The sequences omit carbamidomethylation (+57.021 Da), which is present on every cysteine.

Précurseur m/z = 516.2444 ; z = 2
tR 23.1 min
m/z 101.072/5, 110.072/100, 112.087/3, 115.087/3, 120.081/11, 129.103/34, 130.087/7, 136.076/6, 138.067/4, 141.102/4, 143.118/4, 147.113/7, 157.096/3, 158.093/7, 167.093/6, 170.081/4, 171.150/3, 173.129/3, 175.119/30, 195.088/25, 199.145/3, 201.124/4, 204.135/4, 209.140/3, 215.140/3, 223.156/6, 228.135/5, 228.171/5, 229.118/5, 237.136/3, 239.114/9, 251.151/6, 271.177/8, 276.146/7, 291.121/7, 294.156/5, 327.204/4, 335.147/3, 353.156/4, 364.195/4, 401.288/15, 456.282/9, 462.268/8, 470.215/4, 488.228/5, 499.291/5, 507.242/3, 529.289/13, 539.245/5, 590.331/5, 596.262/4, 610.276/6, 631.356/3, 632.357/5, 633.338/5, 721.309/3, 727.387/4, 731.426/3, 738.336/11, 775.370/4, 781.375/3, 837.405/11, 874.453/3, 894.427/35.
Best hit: HGVQACFGR [0.99]
Mods: only the fixed ones
Formula: C43H66N16O12S
Theoretical neutral mass: 1030.4767 Da
Cleavages seen: 6 of 8
Protein: Guanine nucleotide-binding protein G(i) subunit alpha-2 (GNAI2, P04899)
Protein positions: 135-143
Species: Homo sapiens
Order not fixed by the main ion series: C6-G8
What each peak is: 175.119 y1, 539.245 y4, 610.276 y5, 738.336 y6, 837.405 y7, 894.427 y8, 195.088 b2, 294.156 b3, 158.093 y1-NH3, 721.309 y6-NH3, 276.146 b3-H2O, 167.093 a2, 507.242 parent-H2O²⁺, 129.103 internal GV-CO, 157.096 internal GV, 228.135 internal VQ, 101.072 immonium Q, 110.072 immonium H, 112.087 immonium R-NH3, 120.081 immonium F

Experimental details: The sample was prepared from Homo sapiens. Sample conditions: material: liver tissue; method: LC-MS/MS, Q Exactive HF. Frag. method: HCD.